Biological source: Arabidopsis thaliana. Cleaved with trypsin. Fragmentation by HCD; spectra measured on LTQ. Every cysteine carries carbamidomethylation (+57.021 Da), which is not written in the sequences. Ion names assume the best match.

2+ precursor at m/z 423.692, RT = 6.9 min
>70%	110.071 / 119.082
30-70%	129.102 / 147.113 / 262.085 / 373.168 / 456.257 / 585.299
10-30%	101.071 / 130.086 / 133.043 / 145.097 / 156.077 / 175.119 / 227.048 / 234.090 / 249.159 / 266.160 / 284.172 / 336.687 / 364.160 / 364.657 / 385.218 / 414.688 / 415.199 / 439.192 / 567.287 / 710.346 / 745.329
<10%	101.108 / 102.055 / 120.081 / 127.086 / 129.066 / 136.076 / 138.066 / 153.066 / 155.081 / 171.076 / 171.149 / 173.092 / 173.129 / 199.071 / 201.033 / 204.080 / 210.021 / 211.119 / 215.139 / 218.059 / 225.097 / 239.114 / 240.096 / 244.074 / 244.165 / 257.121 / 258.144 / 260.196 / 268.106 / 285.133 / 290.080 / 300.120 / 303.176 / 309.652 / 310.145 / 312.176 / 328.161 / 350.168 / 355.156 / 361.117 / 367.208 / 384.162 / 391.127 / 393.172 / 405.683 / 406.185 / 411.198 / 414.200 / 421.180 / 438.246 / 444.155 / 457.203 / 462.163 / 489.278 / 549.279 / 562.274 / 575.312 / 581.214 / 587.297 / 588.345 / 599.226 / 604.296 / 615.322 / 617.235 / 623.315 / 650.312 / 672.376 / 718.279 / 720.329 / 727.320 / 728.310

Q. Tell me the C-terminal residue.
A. Lysine, i.e. K.

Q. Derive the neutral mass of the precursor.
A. Neutral mass = 2 × (m/z − 1.00728) = 845.369 Da.

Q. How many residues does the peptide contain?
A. It has 7 residues.

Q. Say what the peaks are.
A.
147.113 → y_1
284.172 → y_2
385.218 → y_3
456.257 → y_4
585.299 → y_5
745.329 → y_6
373.168 → y_6²⁺
262.085 → b_2
391.127 → b_3
462.163 → b_4
129.102 → y_1-H2O
130.086 → y_1-NH3
266.160 → y_2-H2O
367.208 → y_3-H2O
438.246 → y_4-H2O
567.287 → y_5-H2O
727.320 → y_6-H2O
364.160 → y_6-H2O²⁺
364.657 → y_6-NH3²⁺
244.074 → b_2-H2O
444.155 → b_4-H2O
234.090 → a_2
414.688 → p-H2O²⁺
145.097 → int. AT-CO
155.081 → int. AT-H2O
173.092 → int. AT
211.119 → int. TH-CO
239.114 → int. TH
290.080 → int. CE
361.117 → int. CEA
439.192 → int. EATH
101.108 → immonium K
102.055 → immonium E
110.071 → immonium H
133.043 → immonium C(cam)

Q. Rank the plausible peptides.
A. TCEATHK, near certain

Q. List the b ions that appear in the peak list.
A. b2, b3 and b4.

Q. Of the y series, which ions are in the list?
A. y1, y2, y3, y4, y5 and y6.

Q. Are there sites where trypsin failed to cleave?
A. None.